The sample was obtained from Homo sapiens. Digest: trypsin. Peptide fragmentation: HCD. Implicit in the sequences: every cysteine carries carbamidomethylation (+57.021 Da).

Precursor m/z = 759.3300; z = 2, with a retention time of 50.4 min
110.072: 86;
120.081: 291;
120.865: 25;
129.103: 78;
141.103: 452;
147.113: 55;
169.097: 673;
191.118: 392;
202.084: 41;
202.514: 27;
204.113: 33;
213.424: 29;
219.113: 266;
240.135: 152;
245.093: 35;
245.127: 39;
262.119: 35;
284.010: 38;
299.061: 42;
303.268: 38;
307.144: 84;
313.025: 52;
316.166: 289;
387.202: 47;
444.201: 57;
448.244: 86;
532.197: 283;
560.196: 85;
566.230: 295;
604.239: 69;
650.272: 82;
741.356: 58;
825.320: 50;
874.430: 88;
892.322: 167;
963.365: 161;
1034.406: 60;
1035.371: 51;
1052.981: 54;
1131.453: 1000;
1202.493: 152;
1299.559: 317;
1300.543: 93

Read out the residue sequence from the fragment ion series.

The 2+ precursor ion, m/z 759.3300, has neutral mass 1516.645 Da.

Reading from the C-terminal end, the y series starts at water plus a proton (19.018):
y1 147.113: +128.095 = K
y2 307.144: +160.031 = C(+57.02)
y3 444.201: +137.057 = H
y4 604.239: +160.038 = C(+57.02)
y6 892.322: +288.083 = a gap, perhaps C(+57.02) + Q
y7 963.365: +71.043 = A
y8 1034.406: +71.041 = A
y9 1131.453: +97.047 = P
y10 1202.493: +71.040 = A
y11 1299.559: +97.066 = P
What is left from the last y ion to MH+: 218.09 = a gap, perhaps A + F

From the N-terminus, the b series, with one proton (1.007) as its origin:
b2 219.113: +218.106 = a gap, perhaps A + F
b3 316.166: +97.053 = P
b4 387.202: +71.036 = A

What the steps support is [218.106]PAPAA[288.083]CHCK; they leave the rest open.

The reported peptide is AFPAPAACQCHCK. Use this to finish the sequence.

218.106 Da is AF, whose residues add up to 218.106.
288.083 Da is C(+57.02)Q, whose residues add up to 288.089.
Calculated mass 1516.637 Da; observed 1516.645 Da.

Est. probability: 0.99
Assignments: 147.113 = y1+, 307.144 = y2+, 444.201 = y3+, 604.239 = y4+, 892.322 = y6+, 963.365 = y7+, 1034.406 = y8+, 1131.453 = y9+, 566.230 = y9++, 1202.493 = y10+, 1299.559 = y11+, 650.272 = y11++, 219.113 = b2+, 316.166 = b3+, 387.202 = b4+, 129.103 = y1-H2O+, 191.118 = a2+, 141.103 = int PA-CO, 169.097 = int PA, 240.135 = int APA, 245.127 = int FP, 110.072 = Imm-H, 120.081 = Imm-F